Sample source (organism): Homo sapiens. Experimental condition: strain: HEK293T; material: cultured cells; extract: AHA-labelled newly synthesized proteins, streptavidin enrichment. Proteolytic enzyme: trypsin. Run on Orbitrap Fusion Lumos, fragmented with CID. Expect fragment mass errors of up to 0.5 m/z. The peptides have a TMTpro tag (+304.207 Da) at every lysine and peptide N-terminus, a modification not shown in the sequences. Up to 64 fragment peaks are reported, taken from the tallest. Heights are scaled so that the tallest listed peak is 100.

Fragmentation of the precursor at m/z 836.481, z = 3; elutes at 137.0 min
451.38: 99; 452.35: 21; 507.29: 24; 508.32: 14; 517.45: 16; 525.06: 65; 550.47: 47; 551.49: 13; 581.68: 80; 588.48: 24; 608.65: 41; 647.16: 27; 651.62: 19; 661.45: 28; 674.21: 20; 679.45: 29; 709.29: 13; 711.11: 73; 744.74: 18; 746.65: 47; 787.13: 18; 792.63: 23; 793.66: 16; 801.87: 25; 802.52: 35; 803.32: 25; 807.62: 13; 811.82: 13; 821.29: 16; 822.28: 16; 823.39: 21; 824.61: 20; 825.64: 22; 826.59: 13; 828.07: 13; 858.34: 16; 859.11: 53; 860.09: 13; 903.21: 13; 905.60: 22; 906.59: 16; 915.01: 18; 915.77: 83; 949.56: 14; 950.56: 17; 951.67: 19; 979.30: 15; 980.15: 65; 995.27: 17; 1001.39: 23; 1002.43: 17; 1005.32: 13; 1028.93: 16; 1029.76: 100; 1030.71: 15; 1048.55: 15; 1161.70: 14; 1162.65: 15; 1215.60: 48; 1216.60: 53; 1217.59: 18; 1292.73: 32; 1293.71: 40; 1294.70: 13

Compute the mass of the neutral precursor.
Neutral mass = 3 × (m/z − 1.00728) = 2506.421 Da.

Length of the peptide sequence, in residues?
Length: 17 residues.

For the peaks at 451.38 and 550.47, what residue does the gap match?
The residue mass of valine (V) is 99.07, which matches the gap of 99.09.

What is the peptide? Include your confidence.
{"LVAPTEGSLEWDILEVK": 0.99}

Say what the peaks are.
- 451.38: y1 +K
- 550.47: y2 +V
- 679.45: y3 +E
- 792.63: y4 +L
- 905.60: y5 +I
- 517.45: b2 +LV
- 588.48: b3 +A
- 651.62: b10++
- 744.74: b11++ +W
- 915.01: b14++ +DIL
- 661.45: y3-H2O
- 452.35: y1 isotope
- 551.49: y2 isotope
- 793.66: y4 isotope
- 906.59: y5 isotope

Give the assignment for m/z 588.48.
The peak at m/z 588.48 belongs to b3, i.e. the first 3 residues (LVA), charge 1+.

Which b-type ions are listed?
b2, b3, b10, b11 and b14.

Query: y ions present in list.
y1, y2, y3, y4 and y5.